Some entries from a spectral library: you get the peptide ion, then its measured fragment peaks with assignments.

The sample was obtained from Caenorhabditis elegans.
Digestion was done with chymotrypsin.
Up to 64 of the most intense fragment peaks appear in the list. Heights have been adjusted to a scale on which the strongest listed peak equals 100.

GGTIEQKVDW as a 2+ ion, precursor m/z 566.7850
120.081=16
129.102=62
130.065=7
159.077=8
159.092=28 imm(W)
166.086=16
169.134=28
170.092=28
187.108=18
187.144=51
188.071=100
197.129=12
198.087=30 b3-H2O
200.139=9
205.097=49 y1
215.139=19
216.098=51 b3
226.119=12
226.155=8
239.150=20
240.098=12
243.134=15
254.150=10
257.161=16
258.109=19
274.118=11
281.099=9
283.177=97
285.087=12
286.176=11
301.187=10
302.113=11 y2-H2O
311.171=21 b4-H2O
320.124=43 y2
327.130=8
339.203=12
343.197=15 int KVD
351.167=10
356.229=23 int QKV
368.193=13 int EQK-H2O
371.193=10 int IEQ
386.203=14 int EQK
439.266=8
440.214=11 b5-H2O
449.250=8
453.245=13
467.261=44
471.256=17 int QKVD
485.271=53 int EQKV
547.287=41 y4
582.287=30
598.356=13
600.298=32
657.335=15 y5-H2O
675.345=23 y5
713.381=7
786.377=25 y6-H2O
795.434=12 b8-H2O
804.386=50 y6
813.443=15 b8
861.354=12
910.461=7 b9-H2O
917.472=10 y7
928.471=15 b9
Assignment confidence: confident

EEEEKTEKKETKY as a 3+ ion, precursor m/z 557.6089
165.054=58
167.081=12
182.081=100 y1
195.076=44
212.139=11 int KT-H2O
213.087=45
230.150=45 int KT
231.097=73 a2
240.134=50 int EK-H2O
241.082=73 b2-H2O
258.145=14 int EK
259.092=29 b2
310.176=33 y2
334.684=13 y5^2
341.183=13 int EKT-H2O
359.193=29 int EKT
370.125=27 b3-H2O
411.224=27 y3
469.276=12
497.582=11
508.924=13
539.934=13
540.265=30 y4
599.268=11
612.791=13
615.383=25
630.806=13 b10^2
668.362=39 y5
692.292=11
710.299=18
717.378=13
728.309=16 b6-H2O
744.425=16
796.457=44 y6
827.463=12
839.343=17
845.473=41
855.457=14
857.352=26 b7-H2O
925.499=14 y7
973.568=66
1026.546=34 y8
1043.506=26
1084.599=16
1091.061=21
1095.532=11
1102.615=15
1154.644=19 y9
1195.632=23
1213.644=39
1231.656=46
1242.590=21 b10-H2O
1265.672=20 y10-H2O
1283.686=19 y10
1325.627=12
1342.683=13
1360.684=17
1394.720=48 y11-H2O
1412.728=43 y11
1453.715=29
1471.729=89 b12-H2O
1489.740=46 b12
1634.792=33
1652.803=95
Assignment confidence: confident

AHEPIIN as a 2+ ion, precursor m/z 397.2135
86.097=29 imm(L/I)
87.055=7 imm(N)
88.039=1
110.072=4 imm(H)
116.034=3 y1-NH3
120.081=10
129.103=6
133.061=65 y1
136.076=2
157.109=1
165.055=1
166.061=4
166.087=4
181.109=6 a2
182.081=1
183.150=6 int PI-CO
192.077=10
193.119=1
205.119=2
209.093=4 int EP-H2O
209.104=70 b2
211.144=6 int PI
227.103=1 int EP
229.119=6 y2-NH3
239.114=1 int HE-CO
246.077=1
246.145=6 y2
249.099=3 int HE-H2O
249.128=1
267.109=7 int HE
269.677=2
277.094=5
277.166=2
294.182=4
295.104=5
310.152=2 a3
320.136=13 b3-H2O
324.228=2 int PII
338.146=100 b3
340.187=4 int EPI
346.152=5 int HEP-H2O
364.162=1 int HEP
382.220=1
392.157=28
400.231=13
406.209=6
435.199=19 b4
449.251=1
452.226=4
477.246=2 int HEPI
479.226=1
485.320=6
497.247=5
502.278=5
513.315=3
514.273=2
520.289=15 a5
530.273=2 b5-H2O
548.283=15 b5
582.336=4
600.348=1
627.357=3
730.394=1
747.416=1
Assignment confidence: confident

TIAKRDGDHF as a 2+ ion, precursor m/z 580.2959
110.071=35 imm(H)
129.066=13
129.102=75
136.076=10
141.066=9
143.118=10
156.077=19
169.061=17
182.081=10
186.087=17
187.144=100 a2
198.076=8
200.139=12
203.103=12
212.103=8
215.139=19 b2
221.092=13
226.155=9
240.134=8
261.105=6
266.124=8
275.125=10
303.145=20 y2
303.177=9
376.694=7
379.210=8
390.691=11
394.183=9
399.697=7
433.174=8
447.234=9
450.246=15
461.747=22
465.221=7
475.251=10
488.752=10 b9-H2O^2
562.282=13
563.337=9
603.282=10
643.316=25
685.400=8 b6
731.340=9
746.324=7 y6
750.352=11
751.357=23
773.430=7
780.377=12
788.360=10
804.383=7
822.396=16
849.444=10
857.448=41 b8
874.418=14 y7
927.445=11 y8-H2O
933.462=9
945.455=59 y8
966.513=52 a9
994.507=45 b9
1012.518=31
1030.513=7
1058.543=6 y9
1078.509=12
1141.570=17
1149.553=8
Assignment confidence: confident

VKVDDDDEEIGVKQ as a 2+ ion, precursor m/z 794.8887
147.076=25 y1
183.149=16
210.160=8 b2-H2O
228.171=74 b2
245.077=8 int DE
256.166=42
258.145=14 y2-NH3
259.093=6 int EE
275.171=100 y2
285.193=9 int GVK
309.229=10 b3-H2O
327.239=35 b3
343.198=8 int KVD
346.088=8 int DDD
371.193=6
374.120=10 int DEE
374.240=10 y3
431.262=48 y4
442.266=12 b4
461.115=11 int DDDD
489.147=11 int DDEE
535.298=7
544.346=27 y5
557.294=9 b5
560.185=9
572.148=9
590.158=18
604.174=10
671.216=9
672.320=7 b6
673.388=10 y6
689.227=10
701.191=14
719.202=35
787.347=8 b7
800.260=10
802.431=14 y7
818.269=19
832.287=13
871.296=6
875.290=7
889.307=17
916.390=9 b8
917.459=9 y8
931.354=8
946.364=14
970.363=7
988.375=17
1027.423=7 b9-H2O
1032.484=15 y9
1045.432=31 b9
1059.447=9
1087.443=7
1102.455=6
1116.470=15
1147.510=18 y10
1158.516=12 b10
1197.526=10 b11-H2O
1215.536=38 b11
1262.538=45 y11
1314.607=13 b12
1343.602=9 y12-H2O
1361.607=62 y12
1489.703=17 y13
Assignment confidence: confident

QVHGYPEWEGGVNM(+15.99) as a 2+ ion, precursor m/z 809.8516
154.050=5
159.092=19 imm(W)
166.053=40 y1
171.077=9
182.045=37
195.088=12 int HG
198.087=6
199.071=13
214.119=14 int VN
221.059=10
227.103=14 int PE
245.059=6
246.043=30
262.086=10 y2-H2O
263.070=66 y2-NH3
272.124=6
280.096=100 y2
297.156=8
316.129=6 int EW
322.151=18
328.162=4 int GGVN
340.140=8
347.183=11 b3-H2O
358.151=16 int HGY
362.139=6 y3-NH3
365.193=20 b3
379.165=5 y3
404.204=11 b4-H2O
405.188=31 b4-NH3
413.182=11 int PEW
422.215=20 b4
440.179=5
476.181=7 y5-NH3
485.217=4
539.274=16
540.257=34
542.225=18 int PEWE
557.284=27 a5
567.268=23 b5-H2O
584.247=9
585.279=52 b5
599.246=5 int PEWEG
638.257=4
656.269=7 int PEWEGG
727.340=10
755.337=7
791.307=7 y7-NH3
793.363=12 b7-H2O
869.383=6
899.368=5
952.429=8
969.454=4 a8
979.440=8 b8-H2O
997.447=17 b8
1013.409=5
1098.504=5 a9
1108.485=8 b9-H2O
1126.495=11 b9
1183.514=5 b10
1222.525=10 b11-H2O
1240.537=22 b11
1293.601=6
1311.609=7 a12
1339.607=6 b12
Assignment confidence: confident